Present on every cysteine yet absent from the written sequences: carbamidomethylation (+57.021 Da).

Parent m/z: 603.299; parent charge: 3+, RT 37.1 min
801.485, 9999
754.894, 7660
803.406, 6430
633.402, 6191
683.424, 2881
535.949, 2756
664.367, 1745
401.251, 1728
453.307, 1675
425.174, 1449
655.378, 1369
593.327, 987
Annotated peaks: 593.327 = y(5), 664.367 = y(6), 754.894 = y(13)^2, 803.406 = y(14)^2
Assignment: DSPPDDFKELAFEVAK
Certainty: highly likely, 90%
Theoretical neutral mass: 1806.8676 Da
Matched intensity: 37%
Cleavages seen: 4 of 15
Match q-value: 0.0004
Precursor neutral mass: 1806.875 Da
Order not shown by the fragments: D1-S2, P4-L10, F12-K16

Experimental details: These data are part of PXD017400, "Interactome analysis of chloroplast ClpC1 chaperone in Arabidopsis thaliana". The sample was sourced from Arabidopsis thaliana. Experimental condition: material: rosette leaf, StrepTactin affinity eluate. Proteins were digested with trypsin. Acquisition was done on Q Exactive.